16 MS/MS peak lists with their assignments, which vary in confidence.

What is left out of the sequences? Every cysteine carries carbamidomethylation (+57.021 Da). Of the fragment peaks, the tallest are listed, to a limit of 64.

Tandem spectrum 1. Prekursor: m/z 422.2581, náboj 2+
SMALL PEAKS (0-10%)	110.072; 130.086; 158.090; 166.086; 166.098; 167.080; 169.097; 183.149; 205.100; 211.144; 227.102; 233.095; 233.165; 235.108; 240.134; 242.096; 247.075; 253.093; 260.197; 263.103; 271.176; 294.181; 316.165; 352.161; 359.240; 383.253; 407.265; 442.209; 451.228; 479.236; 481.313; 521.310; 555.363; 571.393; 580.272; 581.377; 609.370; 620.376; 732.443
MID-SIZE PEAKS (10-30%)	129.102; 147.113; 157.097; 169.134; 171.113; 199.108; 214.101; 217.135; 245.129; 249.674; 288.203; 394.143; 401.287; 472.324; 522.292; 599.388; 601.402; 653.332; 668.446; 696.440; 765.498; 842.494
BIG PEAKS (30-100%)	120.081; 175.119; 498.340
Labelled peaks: 175.119: y1; 288.203: y2; 401.287: y3; 498.340: y4; 249.674: y4++; 599.388: y5; 696.440: y6; 245.129: b2; 158.090: y1-NH3; 271.176: y2-NH3; 481.313: y4-NH3; 581.377: y5-H2O; 217.135: a2; 171.113: internal-PT-CO; 183.149: internal-PI-CO; 199.108: internal-PT; 211.144: internal-PI; 120.081: immonium F
Best match: FPTPILR (98%)
Theoretical neutral mass: 842.5014 Da | Error: +0.3 ppm | Measured neutral mass: 842.502 Da | Residues the ladder does not order: none

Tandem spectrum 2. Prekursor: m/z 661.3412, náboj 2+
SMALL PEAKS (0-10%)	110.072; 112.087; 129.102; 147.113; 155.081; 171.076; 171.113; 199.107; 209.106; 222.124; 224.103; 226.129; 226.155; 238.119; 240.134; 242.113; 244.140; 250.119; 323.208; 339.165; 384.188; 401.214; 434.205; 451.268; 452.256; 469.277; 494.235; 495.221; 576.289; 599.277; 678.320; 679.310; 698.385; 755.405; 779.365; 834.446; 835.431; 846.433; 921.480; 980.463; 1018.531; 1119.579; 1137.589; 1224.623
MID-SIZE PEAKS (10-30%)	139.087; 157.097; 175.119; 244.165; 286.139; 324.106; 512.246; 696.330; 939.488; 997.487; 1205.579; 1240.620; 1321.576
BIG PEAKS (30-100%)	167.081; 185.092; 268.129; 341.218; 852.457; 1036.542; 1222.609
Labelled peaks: -
Best match: not identified
Measured neutral mass: 1320.668 Da

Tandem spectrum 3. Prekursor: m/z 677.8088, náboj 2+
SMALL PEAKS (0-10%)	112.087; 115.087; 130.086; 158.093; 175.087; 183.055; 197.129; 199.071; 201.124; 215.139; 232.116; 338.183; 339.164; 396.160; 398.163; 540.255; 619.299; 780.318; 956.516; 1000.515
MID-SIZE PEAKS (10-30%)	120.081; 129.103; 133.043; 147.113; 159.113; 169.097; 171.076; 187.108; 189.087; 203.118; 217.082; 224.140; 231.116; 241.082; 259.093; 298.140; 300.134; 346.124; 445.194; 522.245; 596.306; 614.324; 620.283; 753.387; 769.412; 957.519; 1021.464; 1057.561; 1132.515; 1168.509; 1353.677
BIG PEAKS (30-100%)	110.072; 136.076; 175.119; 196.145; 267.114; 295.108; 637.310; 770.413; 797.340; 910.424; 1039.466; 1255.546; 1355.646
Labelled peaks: -
Best match: no confident match
Measured neutral mass: 1353.603 Da

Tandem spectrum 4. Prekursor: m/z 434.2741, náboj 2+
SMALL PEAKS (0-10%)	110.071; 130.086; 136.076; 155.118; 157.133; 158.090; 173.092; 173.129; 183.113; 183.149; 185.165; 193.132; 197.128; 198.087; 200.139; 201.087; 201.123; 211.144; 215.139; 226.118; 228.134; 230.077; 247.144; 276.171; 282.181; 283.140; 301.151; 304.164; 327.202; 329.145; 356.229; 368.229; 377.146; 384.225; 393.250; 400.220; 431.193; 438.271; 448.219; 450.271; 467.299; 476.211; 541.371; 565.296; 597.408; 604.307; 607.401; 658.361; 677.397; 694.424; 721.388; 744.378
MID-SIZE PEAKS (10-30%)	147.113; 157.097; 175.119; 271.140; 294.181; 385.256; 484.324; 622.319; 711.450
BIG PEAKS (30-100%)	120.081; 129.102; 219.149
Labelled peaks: 175.119: y1; 385.256: y3; 484.324: y4; 597.408: y5; 711.450: y6; 356.229: y6++; 157.097: b2; 271.140: b3; 384.225: b4; 158.090: y1-NH3; 368.229: y3-NH3; 467.299: y4-NH3; 694.424: y6-NH3; 129.102: a2; 327.202: internal-VNL
Best match: GVNLVPLR (80%) or other (20%)
Measured neutral mass: 866.534 Da

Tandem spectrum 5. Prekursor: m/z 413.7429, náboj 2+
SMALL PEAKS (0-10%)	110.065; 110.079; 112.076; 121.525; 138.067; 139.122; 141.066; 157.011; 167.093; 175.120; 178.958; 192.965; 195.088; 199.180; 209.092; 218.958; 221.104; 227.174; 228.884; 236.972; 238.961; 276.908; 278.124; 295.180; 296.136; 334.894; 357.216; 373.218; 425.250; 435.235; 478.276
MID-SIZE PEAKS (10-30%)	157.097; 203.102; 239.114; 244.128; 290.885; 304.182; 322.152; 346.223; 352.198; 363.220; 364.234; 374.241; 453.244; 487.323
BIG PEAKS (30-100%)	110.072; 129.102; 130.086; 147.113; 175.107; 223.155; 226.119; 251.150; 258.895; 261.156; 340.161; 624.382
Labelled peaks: 147.113: y1; 261.156: y2; 374.241: y3; 487.323: y4; 624.382: y5; 363.220: y6++; 203.102: b2; 340.161: b3; 453.244: b4; 129.102: y1-H2O; 130.086: y1-NH3; 244.128: y2-NH3; 357.216: y3-NH3; 304.182: y5-NH3++; 322.152: b3-H2O; 435.235: b4-H2O; 175.107: a2; 425.250: a4; 199.180: internal-LI-CO; 221.104: internal-TH-H2O; 223.155: internal-HL-CO; 227.174: internal-LI; 239.114: internal-TH; 251.150: internal-HL; 352.198: internal-THL; 364.234: internal-HLI; 478.276: internal-HLIN; 110.072: immonium H
Best match: TTHLINK (95%)
Theoretical neutral mass: 825.4709 Da | Error: +0.5 ppm | Measured neutral mass: 825.471 Da | Residues the ladder does not order: none

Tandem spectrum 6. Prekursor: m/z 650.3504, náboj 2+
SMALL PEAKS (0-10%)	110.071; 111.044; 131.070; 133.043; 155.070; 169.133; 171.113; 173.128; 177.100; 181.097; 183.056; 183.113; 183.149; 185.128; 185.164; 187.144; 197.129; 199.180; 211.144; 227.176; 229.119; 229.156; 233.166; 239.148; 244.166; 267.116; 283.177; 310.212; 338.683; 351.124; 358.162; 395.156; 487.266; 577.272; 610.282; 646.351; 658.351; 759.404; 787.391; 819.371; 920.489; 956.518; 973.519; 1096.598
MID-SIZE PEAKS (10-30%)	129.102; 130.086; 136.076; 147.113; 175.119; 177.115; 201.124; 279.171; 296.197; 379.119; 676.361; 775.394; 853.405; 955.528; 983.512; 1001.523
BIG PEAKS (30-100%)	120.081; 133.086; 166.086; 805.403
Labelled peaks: -
Best match: unassigned
Measured neutral mass: 1298.686 Da

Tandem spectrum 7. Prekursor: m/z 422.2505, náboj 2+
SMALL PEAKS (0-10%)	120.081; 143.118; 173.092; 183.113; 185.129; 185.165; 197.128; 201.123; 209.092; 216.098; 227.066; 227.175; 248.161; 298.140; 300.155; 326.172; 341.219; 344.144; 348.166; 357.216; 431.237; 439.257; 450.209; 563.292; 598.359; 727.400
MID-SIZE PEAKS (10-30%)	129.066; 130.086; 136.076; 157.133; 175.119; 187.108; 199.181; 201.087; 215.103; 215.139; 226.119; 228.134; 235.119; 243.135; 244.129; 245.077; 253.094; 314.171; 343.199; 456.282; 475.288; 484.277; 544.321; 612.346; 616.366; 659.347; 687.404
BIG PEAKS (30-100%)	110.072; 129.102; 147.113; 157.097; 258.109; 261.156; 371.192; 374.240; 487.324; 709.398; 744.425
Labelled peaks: 147.113: y1; 261.156: y2; 374.240: y3; 487.324: y4; 616.366: y5; 687.404: y6; 744.425: y7; 157.097: b2; 228.134: b3; 130.086: y1-NH3; 244.129: y2-NH3; 357.216: y3-NH3; 598.359: y5-H2O; 727.400: y7-NH3; 129.102: a2; 129.066: internal-GA; 173.092: internal-AE-CO; 199.181: internal-LL-CO; 201.087: internal-AE; 215.139: internal-EL-CO; 227.175: internal-LL; 243.135: internal-EL; 258.109: internal-GAE; 314.171: internal-AEL; 341.219: internal-LLN; 371.192: internal-GAEL
Best match: VGAELLNK (98%)
Theoretical neutral mass: 842.4862 Da | Error: +0.3 ppm | Measured neutral mass: 842.486 Da | Residues the ladder does not order: none

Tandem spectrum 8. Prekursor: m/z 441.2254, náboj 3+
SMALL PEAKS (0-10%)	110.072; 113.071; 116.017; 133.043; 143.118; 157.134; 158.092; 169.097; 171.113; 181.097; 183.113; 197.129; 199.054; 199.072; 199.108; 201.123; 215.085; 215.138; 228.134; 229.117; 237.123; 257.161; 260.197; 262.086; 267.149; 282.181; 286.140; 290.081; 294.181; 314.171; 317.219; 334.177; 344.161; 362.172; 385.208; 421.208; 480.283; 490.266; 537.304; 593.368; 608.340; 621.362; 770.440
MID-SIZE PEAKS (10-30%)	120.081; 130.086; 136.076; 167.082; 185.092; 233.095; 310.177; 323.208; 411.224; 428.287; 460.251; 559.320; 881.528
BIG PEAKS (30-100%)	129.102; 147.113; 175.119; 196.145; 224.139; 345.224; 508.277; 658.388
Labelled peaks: -
Best match: no peptide assigned
Measured neutral mass: 1320.654 Da

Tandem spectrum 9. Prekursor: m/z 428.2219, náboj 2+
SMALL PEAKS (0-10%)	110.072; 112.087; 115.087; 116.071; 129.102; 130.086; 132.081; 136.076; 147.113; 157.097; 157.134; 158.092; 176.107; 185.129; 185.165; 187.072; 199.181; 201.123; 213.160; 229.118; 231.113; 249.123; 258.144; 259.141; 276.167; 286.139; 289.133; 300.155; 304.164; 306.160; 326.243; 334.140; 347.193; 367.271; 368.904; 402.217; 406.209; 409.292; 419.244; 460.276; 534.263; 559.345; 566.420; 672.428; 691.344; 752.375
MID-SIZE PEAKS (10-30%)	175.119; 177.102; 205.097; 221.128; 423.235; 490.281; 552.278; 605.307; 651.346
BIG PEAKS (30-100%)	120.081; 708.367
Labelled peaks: 175.119: y1; 276.167: y2; 423.235: y3; 552.278: y4; 651.346: y5; 708.367: y6; 205.097: b2; 304.164: b3; 158.092: y1-NH3; 259.141: y2-NH3; 406.209: y3-NH3; 534.263: y4-H2O; 691.344: y6-NH3; 177.102: a2; 129.102: internal-GV-CO; 157.097: internal-GV; 201.123: internal-VE-CO; 221.128: internal-FT-CO; 229.118: internal-VE; 231.113: internal-FT-H2O; 249.123: internal-FT; 286.139: internal-GVE; 112.087: immonium R-NH3; 120.081: immonium F
Best match: FGVEFTR (95%)
Theoretical neutral mass: 854.4287 Da | Error: +0.7 ppm | Measured neutral mass: 854.429 Da | Residues the ladder does not order: none

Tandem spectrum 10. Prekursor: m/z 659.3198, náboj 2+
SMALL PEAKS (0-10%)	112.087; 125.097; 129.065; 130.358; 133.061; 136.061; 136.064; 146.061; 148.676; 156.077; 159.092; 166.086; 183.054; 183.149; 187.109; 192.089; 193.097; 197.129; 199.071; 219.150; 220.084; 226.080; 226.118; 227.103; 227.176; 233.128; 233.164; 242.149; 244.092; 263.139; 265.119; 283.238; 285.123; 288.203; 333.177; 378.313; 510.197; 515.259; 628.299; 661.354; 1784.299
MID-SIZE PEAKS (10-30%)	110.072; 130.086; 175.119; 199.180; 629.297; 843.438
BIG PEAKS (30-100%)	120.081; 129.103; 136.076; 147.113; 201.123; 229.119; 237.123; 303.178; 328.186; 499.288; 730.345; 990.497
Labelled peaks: -
Best match: no peptide assigned
Measured neutral mass: 1316.625 Da

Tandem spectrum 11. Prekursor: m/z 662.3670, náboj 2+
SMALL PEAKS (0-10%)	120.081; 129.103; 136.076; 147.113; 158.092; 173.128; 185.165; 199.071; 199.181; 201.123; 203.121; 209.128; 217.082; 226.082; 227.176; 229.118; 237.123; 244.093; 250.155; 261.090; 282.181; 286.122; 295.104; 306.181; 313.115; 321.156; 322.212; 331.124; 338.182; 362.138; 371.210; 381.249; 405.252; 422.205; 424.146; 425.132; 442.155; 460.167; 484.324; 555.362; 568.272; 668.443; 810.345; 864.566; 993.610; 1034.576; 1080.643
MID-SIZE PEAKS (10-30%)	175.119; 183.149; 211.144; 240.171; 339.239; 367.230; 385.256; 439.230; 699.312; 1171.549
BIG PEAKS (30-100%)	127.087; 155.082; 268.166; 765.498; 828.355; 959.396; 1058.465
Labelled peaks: 175.119: y1; 385.256: y3; 484.324: y4; 555.362: y5; 668.443: y6; 765.498: y7; 864.566: y8; 993.610: y9; 1080.643: y10; 244.093: b2; 331.124: b3; 460.167: b4; 158.092: y1-NH3; 226.082: b2-H2O; 313.115: b3-H2O; 442.155: b4-H2O
Best match: ENSEVPLAVPLR (99%)
Theoretical neutral mass: 1322.7194 Da | Error: +0.0 ppm | Measured neutral mass: 1322.719 Da | Residues the ladder does not order: E1-N2, P10-L11

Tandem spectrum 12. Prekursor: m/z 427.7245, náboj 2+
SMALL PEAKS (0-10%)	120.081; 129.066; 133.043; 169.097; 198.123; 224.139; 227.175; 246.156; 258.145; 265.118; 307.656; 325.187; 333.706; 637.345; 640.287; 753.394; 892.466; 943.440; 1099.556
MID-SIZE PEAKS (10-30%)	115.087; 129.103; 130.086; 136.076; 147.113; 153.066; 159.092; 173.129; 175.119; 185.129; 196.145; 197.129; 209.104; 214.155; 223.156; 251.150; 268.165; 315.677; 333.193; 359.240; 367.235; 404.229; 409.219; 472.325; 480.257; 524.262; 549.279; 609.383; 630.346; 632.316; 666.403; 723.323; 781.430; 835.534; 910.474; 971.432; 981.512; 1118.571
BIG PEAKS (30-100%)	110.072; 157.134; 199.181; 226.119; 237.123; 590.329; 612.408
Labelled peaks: 147.113: y1; 333.193: y2; 404.229: y3; 590.329: y5; 753.394: y6; 265.118: b2; 129.103: y1-H2O; 130.086: y1-NH3; 237.123: a2; 258.145: internal-SVA; 136.076: immonium Y; 159.092: immonium W
Best match: TYSVAWK (85%) or other (15%)
Theoretical neutral mass: 853.4334 Da | Error: +1.2 ppm | Measured neutral mass: 853.434 Da | Residues the ladder does not order: S3-V4

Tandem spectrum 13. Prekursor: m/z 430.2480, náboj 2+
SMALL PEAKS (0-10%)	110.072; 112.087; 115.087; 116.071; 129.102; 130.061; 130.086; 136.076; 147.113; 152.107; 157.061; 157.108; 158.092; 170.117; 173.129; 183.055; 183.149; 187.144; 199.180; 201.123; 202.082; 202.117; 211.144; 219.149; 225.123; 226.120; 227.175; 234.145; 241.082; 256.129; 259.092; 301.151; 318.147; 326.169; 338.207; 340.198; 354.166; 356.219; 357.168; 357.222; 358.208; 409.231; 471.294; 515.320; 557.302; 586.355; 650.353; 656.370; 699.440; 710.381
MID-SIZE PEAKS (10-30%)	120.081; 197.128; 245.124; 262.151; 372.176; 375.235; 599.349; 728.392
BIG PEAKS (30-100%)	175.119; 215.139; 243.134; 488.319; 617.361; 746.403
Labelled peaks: 175.119: y1; 262.151: y2; 375.235: y3; 488.319: y4; 617.361: y5; 746.403: y6; 243.134: b2; 372.176: b3; 157.108: y1-H2O; 158.092: y1-NH3; 245.124: y2-NH3; 357.222: y3-H2O; 358.208: y3-NH3; 471.294: y4-NH3; 599.349: y5-H2O; 728.392: y6-H2O; 225.123: b2-H2O; 354.166: b3-H2O; 215.139: a2; 173.129: internal-LS-CO; 199.180: internal-IL-CO; 201.123: internal-LS; 227.175: internal-IL; 241.082: internal-EE-H2O; 259.092: internal-EE; 338.207: internal-EIL-H2O; 356.219: internal-EIL; 112.087: immonium R-NH3
Best match: LEEILSR (80%) or LEELLSR (15%)
Measured neutral mass: 858.481 Da

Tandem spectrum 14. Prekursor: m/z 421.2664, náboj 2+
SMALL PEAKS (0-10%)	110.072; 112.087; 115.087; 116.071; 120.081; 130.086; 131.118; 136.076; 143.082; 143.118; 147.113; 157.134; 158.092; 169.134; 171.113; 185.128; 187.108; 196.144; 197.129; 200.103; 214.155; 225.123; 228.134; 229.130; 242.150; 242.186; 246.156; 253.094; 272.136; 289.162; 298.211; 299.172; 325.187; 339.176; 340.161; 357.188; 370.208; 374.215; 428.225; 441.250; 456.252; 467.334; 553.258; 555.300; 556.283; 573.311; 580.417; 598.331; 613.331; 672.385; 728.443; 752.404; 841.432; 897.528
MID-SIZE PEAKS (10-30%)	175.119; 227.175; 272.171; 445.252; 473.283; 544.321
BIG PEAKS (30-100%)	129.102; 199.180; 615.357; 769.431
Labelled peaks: 175.119: y1; 246.156: y2; 374.215: y3; 473.283: y4; 544.321: y5; 615.357: y6; 728.443: y7; 227.175: b2; 298.211: b3; 158.092: y1-NH3; 229.130: y2-NH3; 357.188: y3-NH3; 456.252: y4-NH3; 598.331: y6-NH3; 199.180: a2; 115.087: internal-AA-CO; 143.082: internal-AA; 143.118: internal-AV-CO; 157.134: internal-IA-CO; 171.113: internal-AV; 185.128: internal-IA; 200.103: internal-QA; 228.134: internal-VQ; 242.150: internal-AAV; 299.172: internal-AVQ; 370.208: internal-AAVQ; 112.087: immonium R-NH3
Best match: LIAAVQAR (99%)
Theoretical neutral mass: 840.5181 Da | Error: +0.1 ppm | Measured neutral mass: 840.518 Da | Residues the ladder does not order: none

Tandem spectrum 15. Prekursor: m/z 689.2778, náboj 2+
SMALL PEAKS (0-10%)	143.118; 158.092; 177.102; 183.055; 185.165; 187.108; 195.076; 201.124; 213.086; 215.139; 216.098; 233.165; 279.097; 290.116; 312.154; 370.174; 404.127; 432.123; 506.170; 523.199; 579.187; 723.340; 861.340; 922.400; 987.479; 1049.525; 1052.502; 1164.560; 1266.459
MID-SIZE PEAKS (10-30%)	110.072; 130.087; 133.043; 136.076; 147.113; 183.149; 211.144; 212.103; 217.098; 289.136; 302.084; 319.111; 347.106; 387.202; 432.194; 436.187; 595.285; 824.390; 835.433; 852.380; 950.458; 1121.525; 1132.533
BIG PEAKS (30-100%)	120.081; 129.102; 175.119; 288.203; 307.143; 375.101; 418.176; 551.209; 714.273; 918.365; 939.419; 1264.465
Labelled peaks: -
Best match: no reliable match
Measured neutral mass: 1376.541 Da

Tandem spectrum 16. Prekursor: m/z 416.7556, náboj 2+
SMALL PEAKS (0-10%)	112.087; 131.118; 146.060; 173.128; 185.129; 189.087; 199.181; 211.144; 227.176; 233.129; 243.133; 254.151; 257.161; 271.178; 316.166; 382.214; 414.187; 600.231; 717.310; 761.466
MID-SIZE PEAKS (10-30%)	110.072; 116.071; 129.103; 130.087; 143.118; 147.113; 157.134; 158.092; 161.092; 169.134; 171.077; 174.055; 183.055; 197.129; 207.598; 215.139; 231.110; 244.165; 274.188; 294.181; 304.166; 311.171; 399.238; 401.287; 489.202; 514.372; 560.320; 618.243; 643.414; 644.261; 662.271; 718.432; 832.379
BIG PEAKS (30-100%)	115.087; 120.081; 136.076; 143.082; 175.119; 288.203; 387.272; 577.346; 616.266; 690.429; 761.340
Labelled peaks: -
Best match: not identified
Measured neutral mass: 831.497 Da

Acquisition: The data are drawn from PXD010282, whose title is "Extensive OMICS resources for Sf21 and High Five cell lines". Organisms in this study: Spodoptera frugiperda and Trichoplusia ni. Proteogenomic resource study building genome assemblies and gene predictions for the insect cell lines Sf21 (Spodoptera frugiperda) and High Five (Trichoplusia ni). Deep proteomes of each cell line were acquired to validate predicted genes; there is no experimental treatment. For digestion, trypsin was used. Fragments with a clear isotope pattern were recalculated as singly charged ions.